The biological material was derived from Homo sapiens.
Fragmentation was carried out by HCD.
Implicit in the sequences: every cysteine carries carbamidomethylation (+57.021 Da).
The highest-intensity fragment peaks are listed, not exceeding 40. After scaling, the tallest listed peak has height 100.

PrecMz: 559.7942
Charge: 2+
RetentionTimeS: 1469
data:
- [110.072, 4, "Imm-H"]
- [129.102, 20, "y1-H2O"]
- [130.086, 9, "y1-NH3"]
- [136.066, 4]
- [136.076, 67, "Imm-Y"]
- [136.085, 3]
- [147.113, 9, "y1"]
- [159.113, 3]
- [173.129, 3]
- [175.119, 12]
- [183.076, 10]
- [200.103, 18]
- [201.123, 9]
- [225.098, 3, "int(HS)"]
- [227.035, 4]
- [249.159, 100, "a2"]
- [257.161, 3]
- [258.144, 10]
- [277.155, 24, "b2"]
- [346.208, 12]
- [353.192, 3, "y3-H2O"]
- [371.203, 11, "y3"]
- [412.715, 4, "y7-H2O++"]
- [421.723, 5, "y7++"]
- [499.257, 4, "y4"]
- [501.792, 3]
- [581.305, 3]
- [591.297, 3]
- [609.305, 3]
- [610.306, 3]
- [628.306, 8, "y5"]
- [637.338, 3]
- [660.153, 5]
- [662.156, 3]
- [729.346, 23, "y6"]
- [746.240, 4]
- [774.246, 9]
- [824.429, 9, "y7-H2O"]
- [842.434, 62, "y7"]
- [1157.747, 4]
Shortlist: {"YILTEQHSK": "firm, 99%"}
Mods: none
Intensity explained: 73%